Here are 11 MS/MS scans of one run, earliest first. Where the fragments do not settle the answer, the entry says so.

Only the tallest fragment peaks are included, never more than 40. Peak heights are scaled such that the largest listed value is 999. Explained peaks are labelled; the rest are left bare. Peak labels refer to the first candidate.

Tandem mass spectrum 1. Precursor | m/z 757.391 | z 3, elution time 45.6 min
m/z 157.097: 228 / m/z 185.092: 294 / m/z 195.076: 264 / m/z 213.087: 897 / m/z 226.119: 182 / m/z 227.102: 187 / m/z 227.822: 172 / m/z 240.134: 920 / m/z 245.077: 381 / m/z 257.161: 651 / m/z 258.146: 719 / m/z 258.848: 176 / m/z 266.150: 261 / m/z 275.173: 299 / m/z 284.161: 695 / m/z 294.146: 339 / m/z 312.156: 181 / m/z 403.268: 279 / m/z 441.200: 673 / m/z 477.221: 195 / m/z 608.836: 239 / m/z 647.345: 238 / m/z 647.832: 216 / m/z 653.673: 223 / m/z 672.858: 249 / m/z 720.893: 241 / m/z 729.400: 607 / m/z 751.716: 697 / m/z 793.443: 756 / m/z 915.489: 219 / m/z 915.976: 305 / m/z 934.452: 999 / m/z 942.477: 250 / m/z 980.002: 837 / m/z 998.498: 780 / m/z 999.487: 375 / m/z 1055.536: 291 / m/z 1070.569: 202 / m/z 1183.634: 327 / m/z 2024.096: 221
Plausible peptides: no reliable match

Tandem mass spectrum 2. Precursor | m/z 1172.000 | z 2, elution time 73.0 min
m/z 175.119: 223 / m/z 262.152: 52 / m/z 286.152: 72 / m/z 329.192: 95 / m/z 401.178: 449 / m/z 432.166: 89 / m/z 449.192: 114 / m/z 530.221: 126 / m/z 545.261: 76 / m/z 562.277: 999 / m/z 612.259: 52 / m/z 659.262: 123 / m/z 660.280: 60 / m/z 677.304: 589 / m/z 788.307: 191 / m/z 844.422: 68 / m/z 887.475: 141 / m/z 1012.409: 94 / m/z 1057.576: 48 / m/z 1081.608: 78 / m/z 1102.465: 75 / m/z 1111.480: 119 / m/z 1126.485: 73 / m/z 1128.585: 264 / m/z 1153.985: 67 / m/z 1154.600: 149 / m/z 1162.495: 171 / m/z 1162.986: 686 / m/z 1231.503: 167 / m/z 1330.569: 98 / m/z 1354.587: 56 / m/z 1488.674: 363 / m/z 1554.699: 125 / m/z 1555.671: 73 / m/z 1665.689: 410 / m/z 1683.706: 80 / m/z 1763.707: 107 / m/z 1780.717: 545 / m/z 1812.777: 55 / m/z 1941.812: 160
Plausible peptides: no confident match

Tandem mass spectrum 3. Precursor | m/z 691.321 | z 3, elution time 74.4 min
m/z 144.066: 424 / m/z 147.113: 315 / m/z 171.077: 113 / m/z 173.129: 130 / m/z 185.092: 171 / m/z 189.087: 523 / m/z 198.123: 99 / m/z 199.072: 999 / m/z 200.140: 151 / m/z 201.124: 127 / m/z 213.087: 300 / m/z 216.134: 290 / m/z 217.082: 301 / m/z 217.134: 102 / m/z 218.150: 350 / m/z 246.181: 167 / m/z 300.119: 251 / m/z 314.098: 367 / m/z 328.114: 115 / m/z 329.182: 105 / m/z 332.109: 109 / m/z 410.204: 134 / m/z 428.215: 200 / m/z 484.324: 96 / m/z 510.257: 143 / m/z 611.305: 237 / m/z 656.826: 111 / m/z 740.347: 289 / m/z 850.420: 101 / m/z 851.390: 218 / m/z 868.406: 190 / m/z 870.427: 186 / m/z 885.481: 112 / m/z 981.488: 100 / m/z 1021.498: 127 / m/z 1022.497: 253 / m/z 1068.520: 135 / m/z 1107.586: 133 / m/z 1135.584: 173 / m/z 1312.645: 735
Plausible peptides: no peptide assigned

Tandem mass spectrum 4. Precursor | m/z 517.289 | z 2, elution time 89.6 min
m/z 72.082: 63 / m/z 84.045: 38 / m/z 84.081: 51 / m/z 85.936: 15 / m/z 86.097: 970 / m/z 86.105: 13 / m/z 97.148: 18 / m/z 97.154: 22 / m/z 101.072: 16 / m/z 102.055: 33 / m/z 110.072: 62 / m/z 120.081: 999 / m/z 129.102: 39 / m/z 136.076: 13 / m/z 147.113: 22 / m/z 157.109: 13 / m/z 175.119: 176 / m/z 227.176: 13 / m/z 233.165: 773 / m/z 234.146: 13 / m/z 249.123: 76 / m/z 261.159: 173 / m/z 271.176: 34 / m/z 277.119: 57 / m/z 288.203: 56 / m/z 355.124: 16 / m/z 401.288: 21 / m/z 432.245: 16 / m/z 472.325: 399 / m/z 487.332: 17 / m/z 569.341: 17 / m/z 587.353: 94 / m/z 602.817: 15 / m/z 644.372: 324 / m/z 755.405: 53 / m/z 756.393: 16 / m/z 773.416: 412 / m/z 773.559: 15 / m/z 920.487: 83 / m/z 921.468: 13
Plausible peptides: unknown

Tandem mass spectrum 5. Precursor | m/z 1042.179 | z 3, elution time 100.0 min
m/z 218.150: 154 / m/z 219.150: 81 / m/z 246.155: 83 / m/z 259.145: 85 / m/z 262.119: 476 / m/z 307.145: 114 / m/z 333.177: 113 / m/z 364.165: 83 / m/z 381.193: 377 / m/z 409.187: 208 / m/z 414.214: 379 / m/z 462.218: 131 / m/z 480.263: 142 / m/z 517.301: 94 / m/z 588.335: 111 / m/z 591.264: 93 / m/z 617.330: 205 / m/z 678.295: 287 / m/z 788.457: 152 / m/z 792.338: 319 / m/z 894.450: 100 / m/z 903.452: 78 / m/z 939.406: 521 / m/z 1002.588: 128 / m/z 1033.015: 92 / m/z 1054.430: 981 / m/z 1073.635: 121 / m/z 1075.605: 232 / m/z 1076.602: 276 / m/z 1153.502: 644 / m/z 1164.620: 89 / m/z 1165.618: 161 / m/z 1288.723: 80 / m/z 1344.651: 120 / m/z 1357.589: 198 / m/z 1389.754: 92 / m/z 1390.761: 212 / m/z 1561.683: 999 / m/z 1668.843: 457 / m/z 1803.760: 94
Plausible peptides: unknown

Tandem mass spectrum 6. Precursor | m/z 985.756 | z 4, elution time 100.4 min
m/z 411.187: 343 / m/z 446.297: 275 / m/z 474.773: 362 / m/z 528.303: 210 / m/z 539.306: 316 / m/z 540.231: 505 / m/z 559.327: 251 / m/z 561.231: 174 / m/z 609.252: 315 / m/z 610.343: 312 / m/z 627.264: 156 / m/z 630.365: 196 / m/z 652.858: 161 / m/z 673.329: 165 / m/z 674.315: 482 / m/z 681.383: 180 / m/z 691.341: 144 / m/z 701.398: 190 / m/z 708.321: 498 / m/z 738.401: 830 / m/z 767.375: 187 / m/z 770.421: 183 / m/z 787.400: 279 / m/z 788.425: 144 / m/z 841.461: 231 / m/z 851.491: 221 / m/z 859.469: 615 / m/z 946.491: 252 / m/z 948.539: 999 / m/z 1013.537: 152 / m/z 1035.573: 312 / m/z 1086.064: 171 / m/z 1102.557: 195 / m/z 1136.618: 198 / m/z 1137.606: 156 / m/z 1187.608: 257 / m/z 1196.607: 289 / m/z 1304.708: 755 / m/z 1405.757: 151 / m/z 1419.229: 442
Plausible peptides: unassigned

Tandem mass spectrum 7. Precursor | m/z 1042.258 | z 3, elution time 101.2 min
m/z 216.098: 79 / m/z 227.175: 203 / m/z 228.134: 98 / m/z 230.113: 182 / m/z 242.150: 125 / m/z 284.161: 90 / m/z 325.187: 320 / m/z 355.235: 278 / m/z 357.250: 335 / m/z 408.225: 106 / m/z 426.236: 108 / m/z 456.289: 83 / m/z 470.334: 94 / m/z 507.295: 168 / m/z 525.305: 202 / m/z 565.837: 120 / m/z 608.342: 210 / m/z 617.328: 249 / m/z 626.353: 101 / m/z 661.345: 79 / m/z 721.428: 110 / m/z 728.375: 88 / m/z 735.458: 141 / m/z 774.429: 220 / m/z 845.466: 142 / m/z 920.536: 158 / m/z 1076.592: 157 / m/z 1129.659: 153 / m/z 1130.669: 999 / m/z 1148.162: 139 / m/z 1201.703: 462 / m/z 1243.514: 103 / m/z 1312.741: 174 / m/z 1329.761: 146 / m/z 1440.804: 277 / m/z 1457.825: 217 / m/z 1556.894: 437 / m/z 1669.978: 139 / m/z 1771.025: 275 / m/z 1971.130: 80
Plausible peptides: not identified

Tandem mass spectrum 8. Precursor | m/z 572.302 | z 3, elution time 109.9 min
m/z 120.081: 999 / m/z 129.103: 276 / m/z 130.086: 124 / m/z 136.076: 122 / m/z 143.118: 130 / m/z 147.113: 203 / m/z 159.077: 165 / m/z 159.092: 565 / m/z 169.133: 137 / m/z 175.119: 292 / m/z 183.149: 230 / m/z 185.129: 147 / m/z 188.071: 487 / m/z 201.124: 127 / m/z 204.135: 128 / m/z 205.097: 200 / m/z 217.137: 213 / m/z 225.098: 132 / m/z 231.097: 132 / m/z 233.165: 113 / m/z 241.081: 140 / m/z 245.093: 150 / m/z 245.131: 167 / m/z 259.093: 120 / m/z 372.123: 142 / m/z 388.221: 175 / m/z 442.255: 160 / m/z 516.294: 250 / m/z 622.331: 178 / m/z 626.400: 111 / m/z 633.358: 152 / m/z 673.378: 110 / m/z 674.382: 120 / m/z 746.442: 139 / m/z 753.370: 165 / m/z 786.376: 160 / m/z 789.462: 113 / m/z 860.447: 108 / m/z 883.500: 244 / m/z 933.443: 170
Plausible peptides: no reliable match

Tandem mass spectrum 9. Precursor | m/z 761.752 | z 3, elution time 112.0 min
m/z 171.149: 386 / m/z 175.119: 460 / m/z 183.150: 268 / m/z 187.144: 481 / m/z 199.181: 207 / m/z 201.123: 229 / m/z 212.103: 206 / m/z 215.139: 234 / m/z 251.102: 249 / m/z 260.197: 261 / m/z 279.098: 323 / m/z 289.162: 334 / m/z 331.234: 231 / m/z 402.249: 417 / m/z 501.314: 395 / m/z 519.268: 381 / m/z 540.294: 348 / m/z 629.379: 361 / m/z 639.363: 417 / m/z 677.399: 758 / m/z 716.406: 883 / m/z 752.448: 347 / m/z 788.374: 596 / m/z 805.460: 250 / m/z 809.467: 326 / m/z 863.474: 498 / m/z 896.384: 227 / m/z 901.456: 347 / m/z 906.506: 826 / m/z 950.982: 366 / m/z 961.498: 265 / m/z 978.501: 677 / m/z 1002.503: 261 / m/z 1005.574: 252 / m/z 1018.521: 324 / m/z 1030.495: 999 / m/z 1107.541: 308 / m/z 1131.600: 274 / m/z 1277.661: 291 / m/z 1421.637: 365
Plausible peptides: unidentified

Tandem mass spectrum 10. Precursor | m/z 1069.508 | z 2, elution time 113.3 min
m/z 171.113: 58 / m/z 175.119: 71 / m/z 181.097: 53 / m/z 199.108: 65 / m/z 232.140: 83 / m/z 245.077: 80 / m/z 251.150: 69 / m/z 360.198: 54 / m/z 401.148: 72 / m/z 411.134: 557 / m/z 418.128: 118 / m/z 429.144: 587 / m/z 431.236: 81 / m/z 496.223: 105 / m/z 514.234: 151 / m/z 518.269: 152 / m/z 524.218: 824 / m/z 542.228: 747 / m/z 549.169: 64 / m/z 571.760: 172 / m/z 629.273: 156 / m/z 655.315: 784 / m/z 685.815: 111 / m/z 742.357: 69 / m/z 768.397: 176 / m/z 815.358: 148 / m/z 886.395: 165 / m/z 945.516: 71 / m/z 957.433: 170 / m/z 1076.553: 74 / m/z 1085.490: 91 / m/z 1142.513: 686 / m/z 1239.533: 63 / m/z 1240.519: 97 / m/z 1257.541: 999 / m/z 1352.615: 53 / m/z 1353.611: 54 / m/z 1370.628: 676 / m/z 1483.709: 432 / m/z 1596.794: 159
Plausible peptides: not identified

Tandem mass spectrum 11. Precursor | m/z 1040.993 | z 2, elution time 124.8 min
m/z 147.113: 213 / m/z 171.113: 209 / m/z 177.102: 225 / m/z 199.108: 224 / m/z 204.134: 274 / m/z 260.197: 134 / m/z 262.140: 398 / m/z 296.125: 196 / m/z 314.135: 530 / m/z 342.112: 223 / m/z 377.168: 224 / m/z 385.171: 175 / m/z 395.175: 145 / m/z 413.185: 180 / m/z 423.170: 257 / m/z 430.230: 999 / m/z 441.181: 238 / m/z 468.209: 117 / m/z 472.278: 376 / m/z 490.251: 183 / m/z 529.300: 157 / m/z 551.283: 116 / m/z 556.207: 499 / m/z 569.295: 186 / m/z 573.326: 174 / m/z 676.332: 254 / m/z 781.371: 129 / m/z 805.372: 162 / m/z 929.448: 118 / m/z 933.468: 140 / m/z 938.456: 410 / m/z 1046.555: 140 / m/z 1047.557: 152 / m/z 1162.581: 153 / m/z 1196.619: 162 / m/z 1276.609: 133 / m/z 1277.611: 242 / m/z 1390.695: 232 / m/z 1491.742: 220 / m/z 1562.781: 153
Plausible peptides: no peptide assigned

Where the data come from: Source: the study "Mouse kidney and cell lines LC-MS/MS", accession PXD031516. Sample organism: Mus musculus. Recorded for this sample: genotype: wild type. Proteins were cut into peptides with trypsin. Fragmentation was carried out by HCD.